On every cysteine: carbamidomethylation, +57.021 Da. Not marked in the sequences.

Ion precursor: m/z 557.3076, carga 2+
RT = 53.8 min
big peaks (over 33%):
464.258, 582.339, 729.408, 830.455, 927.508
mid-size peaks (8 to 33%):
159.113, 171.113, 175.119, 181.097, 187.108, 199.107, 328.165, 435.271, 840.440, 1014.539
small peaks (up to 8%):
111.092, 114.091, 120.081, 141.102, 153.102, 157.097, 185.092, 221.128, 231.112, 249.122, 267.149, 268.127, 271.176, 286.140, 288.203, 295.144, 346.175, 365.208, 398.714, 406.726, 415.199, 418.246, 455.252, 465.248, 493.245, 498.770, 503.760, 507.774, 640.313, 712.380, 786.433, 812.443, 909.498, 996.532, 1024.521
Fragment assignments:
120.081	F immonium
157.097	int SP-28
159.113	a2
171.113	int PT-28
175.119	y1
181.097	int PT-18
185.092	int SP
187.108	b2
199.107	int PT
221.128	int TF-28
231.112	int TF-18
249.122	int TF
267.149	int FF-28
268.127	int SPT-18
271.176	y2-17
286.140	int SPT
288.203	y2
295.144	int FF
328.165	int PTF-18
346.175	int PTF
365.208	y5^2
406.726	y6-18^2
418.246	y3-17
435.271	y3
455.252	y7-18^2
464.258	y7^2
493.245	int PTFF
498.770	y8-18^2
507.774	y8^2
582.339	y4
640.313	int PTFFF
712.380	y5-17
729.408	y5
812.443	y6-18
830.455	y6
909.498	y7-18
927.508	y7
996.532	y8-18
1014.539	y8
Candidate: VSPTFFFLR [99%]
Formula: C56H80N12O12
Theoretical neutral mass: 1112.6019 Da
Mass error: -1.1 ppm
Bond coverage: 8 of 8

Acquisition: The fragmentation method was HCD. The sample consists of synthetic peptides.